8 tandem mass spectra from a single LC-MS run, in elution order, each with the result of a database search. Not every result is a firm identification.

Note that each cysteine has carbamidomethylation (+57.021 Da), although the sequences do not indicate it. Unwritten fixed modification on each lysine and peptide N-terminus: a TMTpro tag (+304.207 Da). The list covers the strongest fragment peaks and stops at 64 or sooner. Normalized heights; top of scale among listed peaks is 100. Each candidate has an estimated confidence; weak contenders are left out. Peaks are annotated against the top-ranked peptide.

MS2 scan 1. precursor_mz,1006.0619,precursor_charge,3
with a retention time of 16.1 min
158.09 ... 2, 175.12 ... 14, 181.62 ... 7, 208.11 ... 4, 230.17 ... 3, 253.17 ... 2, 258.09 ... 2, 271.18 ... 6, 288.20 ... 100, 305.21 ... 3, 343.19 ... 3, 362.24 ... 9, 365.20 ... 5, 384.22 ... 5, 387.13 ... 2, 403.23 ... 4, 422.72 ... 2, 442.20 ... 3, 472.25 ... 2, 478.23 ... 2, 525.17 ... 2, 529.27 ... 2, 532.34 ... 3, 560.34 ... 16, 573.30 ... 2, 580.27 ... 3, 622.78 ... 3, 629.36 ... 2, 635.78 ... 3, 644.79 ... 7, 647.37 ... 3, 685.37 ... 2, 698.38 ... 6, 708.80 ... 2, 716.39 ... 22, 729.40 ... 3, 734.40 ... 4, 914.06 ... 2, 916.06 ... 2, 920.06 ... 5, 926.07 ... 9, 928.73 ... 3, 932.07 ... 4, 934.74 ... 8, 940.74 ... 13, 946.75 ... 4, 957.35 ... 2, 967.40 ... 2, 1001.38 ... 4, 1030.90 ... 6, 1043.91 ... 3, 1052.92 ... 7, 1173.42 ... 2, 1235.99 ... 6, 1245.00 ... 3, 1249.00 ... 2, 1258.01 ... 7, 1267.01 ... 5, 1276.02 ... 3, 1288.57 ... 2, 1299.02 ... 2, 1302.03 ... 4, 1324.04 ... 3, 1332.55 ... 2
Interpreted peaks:
  175.12 y1
  288.20 y2
  403.23 y3
  362.24 b1
  560.34 b3
  647.37 b4
  158.09 y1-NH3
  271.18 y2-NH3
  472.25 y4-H3PO4
  573.30 y5-H3PO4
  729.40 y6-H3PO4
  365.20 y6-H3PO4^2
  422.72 y7-H3PO4^2
  580.27 y10-H3PO4^2
  1288.57 y11-H3PO4
  644.79 y11-H3PO4^2
  1052.92 y18-H3PO4^2
  629.36 b4-H2O
  716.39 b5-H3PO4
  532.34 a3
  258.09 int(PC)
  387.13 int(PCE)
  305.21 whole tag
Assignment: GPTSS[+79.9663]PCEEEGDEGEEDRTS[+79.9663]DLR
Reliability: 0.75
Other possibilities: GPTSS[+79.9663]PCEEEGDEGEEDRT[+79.9663]SDLR (confidence 0.20)

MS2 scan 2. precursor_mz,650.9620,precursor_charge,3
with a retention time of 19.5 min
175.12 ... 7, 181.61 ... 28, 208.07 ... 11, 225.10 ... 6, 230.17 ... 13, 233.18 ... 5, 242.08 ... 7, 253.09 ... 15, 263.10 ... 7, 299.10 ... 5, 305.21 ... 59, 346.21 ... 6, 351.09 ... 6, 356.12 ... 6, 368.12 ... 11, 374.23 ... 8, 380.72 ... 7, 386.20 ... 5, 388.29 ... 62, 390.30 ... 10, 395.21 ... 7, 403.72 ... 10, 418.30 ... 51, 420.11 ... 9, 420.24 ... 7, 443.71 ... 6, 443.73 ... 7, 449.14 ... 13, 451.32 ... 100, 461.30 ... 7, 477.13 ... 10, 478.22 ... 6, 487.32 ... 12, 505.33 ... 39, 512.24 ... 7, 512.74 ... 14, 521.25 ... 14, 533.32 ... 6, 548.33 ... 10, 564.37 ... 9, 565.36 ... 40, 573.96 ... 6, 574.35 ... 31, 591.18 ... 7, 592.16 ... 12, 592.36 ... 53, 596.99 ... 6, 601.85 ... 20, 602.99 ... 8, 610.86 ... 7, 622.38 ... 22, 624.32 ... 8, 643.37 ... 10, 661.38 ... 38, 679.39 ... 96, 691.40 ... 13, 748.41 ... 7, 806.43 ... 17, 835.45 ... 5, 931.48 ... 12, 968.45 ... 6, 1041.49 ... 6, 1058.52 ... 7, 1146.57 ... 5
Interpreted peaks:
  451.32 y1
  565.36 y2
  622.38 y3
  418.30 b1
  505.33 b2
  592.36 b3
  679.39 b4
  548.33 y2-NH3
  691.40 y4-H3PO4
  346.21 y4-H3PO4^2
  806.43 y5-H3PO4
  403.72 y5-H3PO4^2
  487.32 b2-H2O
  574.35 b3-H2O
  661.38 b4-H2O
  748.41 b5-H2O
  835.45 b6-H3PO4
  390.30 a1
  564.37 a3
  305.21 whole tag
Assignment: LSSSSS[+79.9663]NDS[+79.9663]GNK
Reliability: 0.70
Other possibilities: LSSSS[+79.9663]SNDS[+79.9663]GNK (confidence 0.25)

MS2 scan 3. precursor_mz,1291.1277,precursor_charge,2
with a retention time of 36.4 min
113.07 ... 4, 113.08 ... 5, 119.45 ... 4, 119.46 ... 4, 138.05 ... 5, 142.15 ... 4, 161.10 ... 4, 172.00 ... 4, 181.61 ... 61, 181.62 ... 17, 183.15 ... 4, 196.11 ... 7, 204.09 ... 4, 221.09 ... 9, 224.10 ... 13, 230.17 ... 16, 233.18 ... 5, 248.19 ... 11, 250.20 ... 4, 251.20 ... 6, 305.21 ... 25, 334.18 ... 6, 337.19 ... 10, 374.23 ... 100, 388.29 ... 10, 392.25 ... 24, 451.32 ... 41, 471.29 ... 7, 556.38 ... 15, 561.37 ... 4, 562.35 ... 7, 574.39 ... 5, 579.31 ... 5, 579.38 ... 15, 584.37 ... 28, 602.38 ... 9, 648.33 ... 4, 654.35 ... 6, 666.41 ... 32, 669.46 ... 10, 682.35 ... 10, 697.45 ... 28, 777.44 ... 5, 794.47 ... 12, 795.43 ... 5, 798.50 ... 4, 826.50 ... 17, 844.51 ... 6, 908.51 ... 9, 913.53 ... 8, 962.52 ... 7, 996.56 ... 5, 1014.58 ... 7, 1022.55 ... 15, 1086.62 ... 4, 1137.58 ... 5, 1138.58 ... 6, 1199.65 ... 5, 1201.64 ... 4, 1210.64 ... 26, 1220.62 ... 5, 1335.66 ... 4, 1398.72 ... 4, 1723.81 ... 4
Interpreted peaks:
  451.32 y1
  579.38 y2
  666.41 y3
  794.47 y4
  908.51 y5
  1022.55 y6
  1137.58 y7
  682.35 b3
  795.43 b4
  561.37 y2-H2O
  562.35 y2-NH3
  777.44 y4-NH3
  1220.62 y8-CH4SO
  471.29 b2-H3PO4
  584.37 b3-H3PO4
  697.45 b4-H3PO4
  826.50 b5-H3PO4
  913.53 b6-H3PO4
  1014.58 b7-H3PO4
  1199.65 b9-H3PO4
  654.35 a3
  305.21 whole tag
  1138.58 y7 13C
Assignment: S[+79.9663]PLIESTANM[+15.9949]DNNQSQK
Reliability: 0.99

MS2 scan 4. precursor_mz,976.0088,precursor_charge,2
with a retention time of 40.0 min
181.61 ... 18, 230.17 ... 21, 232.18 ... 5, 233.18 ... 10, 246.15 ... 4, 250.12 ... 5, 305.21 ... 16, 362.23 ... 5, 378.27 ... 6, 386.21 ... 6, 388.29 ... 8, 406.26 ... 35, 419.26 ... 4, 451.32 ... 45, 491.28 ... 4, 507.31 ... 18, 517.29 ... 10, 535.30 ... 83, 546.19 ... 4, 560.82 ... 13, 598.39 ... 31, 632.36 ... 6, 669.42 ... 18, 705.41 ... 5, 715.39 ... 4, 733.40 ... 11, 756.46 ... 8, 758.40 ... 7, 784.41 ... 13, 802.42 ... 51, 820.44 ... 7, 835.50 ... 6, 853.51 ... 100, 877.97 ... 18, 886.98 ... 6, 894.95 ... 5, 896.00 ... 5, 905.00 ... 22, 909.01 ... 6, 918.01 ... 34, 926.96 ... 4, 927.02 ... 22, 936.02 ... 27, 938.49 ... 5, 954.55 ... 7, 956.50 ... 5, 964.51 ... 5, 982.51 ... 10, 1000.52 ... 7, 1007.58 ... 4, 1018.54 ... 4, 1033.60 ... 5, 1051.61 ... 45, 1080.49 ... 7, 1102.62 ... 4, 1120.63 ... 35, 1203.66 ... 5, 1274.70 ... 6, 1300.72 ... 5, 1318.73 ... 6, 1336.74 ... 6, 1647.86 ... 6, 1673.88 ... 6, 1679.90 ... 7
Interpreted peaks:
  451.32 y1
  598.39 y2
  669.42 y3
  756.46 y4
  853.51 y5
  954.55 y6
  1051.61 y7
  406.26 b1
  535.30 b2
  632.36 b3
  733.40 b4
  835.50 y5-H2O
  1033.60 y7-H2O
  1120.63 y8-H3PO4
  560.82 y8-H3PO4^2
  1318.73 y10-H3PO4
  517.29 b2-H2O
  715.39 b4-H2O
  802.42 b5-H3PO4
  1000.52 b7-H3PO4
  1080.49 b7-H2O
  378.27 a1
  507.31 a2
  705.41 a4
  927.02 precursor-H3PO4^2
  305.21 whole tag
Assignment: TEPTS[+79.9663]PTPSAFK
Reliability: 0.99

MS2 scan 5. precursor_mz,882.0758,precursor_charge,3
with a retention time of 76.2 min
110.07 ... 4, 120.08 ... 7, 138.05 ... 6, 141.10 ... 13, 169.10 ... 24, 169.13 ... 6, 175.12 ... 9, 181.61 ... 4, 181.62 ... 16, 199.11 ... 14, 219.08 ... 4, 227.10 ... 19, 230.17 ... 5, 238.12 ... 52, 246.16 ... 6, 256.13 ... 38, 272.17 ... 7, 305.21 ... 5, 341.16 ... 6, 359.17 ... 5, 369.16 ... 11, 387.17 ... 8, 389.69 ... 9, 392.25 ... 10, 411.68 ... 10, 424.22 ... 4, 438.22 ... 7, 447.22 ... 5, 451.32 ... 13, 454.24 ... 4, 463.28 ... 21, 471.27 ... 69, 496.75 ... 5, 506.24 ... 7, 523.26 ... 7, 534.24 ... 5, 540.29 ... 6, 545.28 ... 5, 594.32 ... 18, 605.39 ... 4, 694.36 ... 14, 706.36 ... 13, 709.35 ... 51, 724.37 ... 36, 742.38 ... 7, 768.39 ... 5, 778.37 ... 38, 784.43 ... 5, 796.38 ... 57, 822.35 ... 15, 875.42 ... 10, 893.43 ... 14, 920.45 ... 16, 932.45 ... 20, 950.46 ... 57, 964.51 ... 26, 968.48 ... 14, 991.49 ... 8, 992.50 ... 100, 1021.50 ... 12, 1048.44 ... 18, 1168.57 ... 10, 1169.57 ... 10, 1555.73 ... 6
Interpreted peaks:
  175.12 y1
  246.16 y2
  471.27 y5
  822.35 y8
  411.68 y8^2
  1048.44 y10
  392.25 b1
  463.28 b2
  594.32 b3
  709.35 b4
  796.38 b5
  893.43 b6
  992.50 b7
  454.24 y5-NH3
  540.29 y6-H3PO4
  724.37 y8-H3PO4
  950.46 y10-H3PO4
  1021.50 y11-H3PO4
  1168.57 y12-H3PO4
  778.37 b5-H2O
  875.42 b6-H2O
  768.39 a5
  964.51 a7
  141.10 int(PA-CO)
  169.10 int(PA)
  199.11 int(PE-CO)
  219.08 int(SM)
  227.10 int(PE)
  238.12 int(PAS-H2O)
  256.13 int(PAS)
  387.17 int(PASM)
  534.24 int(PASMF)
  120.08 immonium F
  305.21 whole tag
  1169.57 y12-H3PO4 13C
Assignment: SAMDSPVPASMFAPEPSS[+79.9663]PGAAR
Reliability: 0.95

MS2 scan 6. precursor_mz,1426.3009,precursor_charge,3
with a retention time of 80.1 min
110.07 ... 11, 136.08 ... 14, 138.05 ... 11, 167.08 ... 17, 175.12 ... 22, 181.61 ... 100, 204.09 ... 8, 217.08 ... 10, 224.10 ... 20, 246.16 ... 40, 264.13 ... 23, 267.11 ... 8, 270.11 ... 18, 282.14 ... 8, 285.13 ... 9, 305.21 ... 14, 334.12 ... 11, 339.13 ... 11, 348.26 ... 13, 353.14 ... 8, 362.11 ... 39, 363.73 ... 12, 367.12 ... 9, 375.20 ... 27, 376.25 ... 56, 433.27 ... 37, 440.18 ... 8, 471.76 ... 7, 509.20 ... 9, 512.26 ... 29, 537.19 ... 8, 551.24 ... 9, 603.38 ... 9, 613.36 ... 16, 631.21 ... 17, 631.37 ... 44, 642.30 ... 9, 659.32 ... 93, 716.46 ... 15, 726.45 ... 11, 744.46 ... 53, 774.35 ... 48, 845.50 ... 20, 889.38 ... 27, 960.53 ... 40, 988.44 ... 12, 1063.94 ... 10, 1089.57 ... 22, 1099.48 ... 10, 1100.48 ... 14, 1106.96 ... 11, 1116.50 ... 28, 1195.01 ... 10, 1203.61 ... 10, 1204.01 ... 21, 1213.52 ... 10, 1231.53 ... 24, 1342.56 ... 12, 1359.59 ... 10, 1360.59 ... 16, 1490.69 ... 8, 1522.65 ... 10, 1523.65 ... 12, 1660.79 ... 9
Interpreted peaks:
  175.12 y1
  246.16 y2
  375.20 y3
  512.26 y4
  659.32 y5
  774.35 y6
  889.38 y7
  988.44 y8
  1116.50 y9
  1231.53 y10
  1359.59 y11
  1522.65 y12
  376.25 b1
  433.27 b2
  631.37 b4
  744.46 b5
  845.50 b6
  960.53 b7
  1089.57 b8
  1203.61 b9
  1490.69 b12
  1660.79 b14
  642.30 y5-NH3
  1099.48 y9-NH3
  1213.52 y10-H2O
  1342.56 y11-NH3
  613.36 b4-H2O
  726.45 b5-H2O
  348.26 a1
  603.38 a4
  716.46 a5
  217.08 int(TD)
  267.11 int(HE)
  270.11 int(PGD)
  285.13 int(FH)
  362.11 int(PPS[+79.9663])
  631.21 int(PPS[+79.9663]PGD)
  110.07 immonium H
  136.08 immonium Y
  305.21 whole tag
  1100.48 y9-NH3 13C
  1360.59 y11 13C
  1523.65 y12 13C
Assignment: AGPTLTDENGDDLGLPPS[+79.9663]PGDTSYYQDQVDDFHEAR
Reliability: 0.65
Other possibilities: AGPTLTDENGDDLGLPPSPGDTS[+79.9663]YYQDQVDDFHEAR (confidence 0.20); AGPTLTDENGDDLGLPPSPGDT[+79.9663]SYYQDQVDDFHEAR (confidence 0.15)

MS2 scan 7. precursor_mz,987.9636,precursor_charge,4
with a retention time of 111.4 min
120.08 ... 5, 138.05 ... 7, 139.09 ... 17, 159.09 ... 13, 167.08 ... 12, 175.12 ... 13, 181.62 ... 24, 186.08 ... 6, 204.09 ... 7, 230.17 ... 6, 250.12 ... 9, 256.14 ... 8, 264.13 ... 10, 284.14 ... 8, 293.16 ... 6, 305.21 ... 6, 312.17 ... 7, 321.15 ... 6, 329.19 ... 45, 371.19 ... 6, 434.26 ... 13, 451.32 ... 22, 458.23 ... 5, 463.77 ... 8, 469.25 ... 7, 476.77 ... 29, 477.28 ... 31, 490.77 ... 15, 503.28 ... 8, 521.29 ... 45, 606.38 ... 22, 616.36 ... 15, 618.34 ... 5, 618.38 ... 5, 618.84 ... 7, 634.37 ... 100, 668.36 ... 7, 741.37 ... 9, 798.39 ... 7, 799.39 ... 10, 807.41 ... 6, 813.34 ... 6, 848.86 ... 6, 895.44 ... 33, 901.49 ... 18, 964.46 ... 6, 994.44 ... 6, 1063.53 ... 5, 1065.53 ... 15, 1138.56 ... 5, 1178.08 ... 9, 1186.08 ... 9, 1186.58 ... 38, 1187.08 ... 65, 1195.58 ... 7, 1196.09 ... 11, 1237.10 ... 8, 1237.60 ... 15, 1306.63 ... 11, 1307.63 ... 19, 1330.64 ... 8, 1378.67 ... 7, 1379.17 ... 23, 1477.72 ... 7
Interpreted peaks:
  175.12 y1
  329.19 y3
  458.23 y4
  741.37 y6
  371.19 y6^2
  798.39 y7
  895.44 y8
  434.26 b1
  521.29 b2
  634.37 b3
  312.17 y3-NH3
  964.46 y9-H3PO4
  1063.53 y10-H3PO4
  1306.63 y12-H3PO4
  1186.08 y23-H3PO4^2
  503.28 b2-H2O
  616.36 b3-H2O
  901.49 b6-H3PO4
  606.38 a3
  256.14 int(PW-CO)
  284.14 int(PW)
  469.25 int(PGASR)
  159.09 immonium W
  305.21 whole tag
Assignment: ESLPTS[+79.9663]PPWTPGASRPPSSLDGWVS[+79.9663]PGPWEPGR
Reliability: 0.65
Other possibilities: ESLPT[+79.9663]SPPWTPGASRPPSSLDGWVS[+79.9663]PGPWEPGR (confidence 0.15); ESLPTSPPWT[+79.9663]PGASRPPSSLDGWVS[+79.9663]PGPWEPGR (confidence 0.05)

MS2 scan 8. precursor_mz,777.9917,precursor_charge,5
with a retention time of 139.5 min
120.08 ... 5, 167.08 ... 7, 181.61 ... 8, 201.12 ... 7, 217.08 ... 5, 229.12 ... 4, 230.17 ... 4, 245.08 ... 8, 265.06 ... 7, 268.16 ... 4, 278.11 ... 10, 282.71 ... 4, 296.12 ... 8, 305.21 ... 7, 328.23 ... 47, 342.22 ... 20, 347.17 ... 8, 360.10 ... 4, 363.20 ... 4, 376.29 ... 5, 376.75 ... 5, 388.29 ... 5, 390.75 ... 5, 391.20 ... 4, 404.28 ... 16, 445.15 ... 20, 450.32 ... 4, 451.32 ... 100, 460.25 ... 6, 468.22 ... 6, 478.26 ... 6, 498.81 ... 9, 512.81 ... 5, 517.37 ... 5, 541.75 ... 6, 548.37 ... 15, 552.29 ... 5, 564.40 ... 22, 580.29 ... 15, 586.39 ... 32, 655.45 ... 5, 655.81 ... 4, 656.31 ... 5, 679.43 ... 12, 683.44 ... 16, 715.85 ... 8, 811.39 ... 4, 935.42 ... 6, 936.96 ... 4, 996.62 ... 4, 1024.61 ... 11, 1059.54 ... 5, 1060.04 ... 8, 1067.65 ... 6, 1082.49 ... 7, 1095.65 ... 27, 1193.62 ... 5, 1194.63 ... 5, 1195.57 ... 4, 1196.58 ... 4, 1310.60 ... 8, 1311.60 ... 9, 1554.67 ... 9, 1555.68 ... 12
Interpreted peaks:
  451.32 y1
  564.40 y2
  282.71 y2^2
  679.43 y3
  1059.54 y15^2
  404.28 b1
  517.37 b2
  1193.62 b8
  586.39 b3-H3PO4
  683.44 b4-H3PO4
  1024.61 b7-H3PO4
  1095.65 b8-H3PO4
  376.29 a1
  201.12 int(LD-CO)
  217.08 int(DE-CO)
  229.12 int(LD)
  245.08 int(DE)
  265.06 int(S[+79.9663]P)
  360.10 int(DED)
  580.29 int(PPTFH)
  120.08 immonium F
  305.21 whole tag
  1060.04 y15^2 13C
  1194.63 b8 13C
Assignment: VIS[+79.9663]PPPFAPS[+79.9663]PTLPPTFHPEEFLDEDLK
Reliability: 0.80
Other possibilities: VIS[+79.9663]PPPFAPSPT[+79.9663]LPPTFHPEEFLDEDLK (confidence 0.10)

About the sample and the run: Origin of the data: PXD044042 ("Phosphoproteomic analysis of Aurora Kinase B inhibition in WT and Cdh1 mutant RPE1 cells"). Organism: Homo sapiens. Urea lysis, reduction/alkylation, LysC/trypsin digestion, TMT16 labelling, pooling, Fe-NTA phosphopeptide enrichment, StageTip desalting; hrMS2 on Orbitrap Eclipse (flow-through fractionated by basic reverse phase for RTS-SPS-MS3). Conditions of this sample: strain: RPE1; material: cells; tmt mix: wild type and Cdh1 mutant, barasertib and untreated. Cleavage enzyme: trypsin. The peptide ions were fragmented by HCD; the mass spectrometer was Orbitrap Eclipse.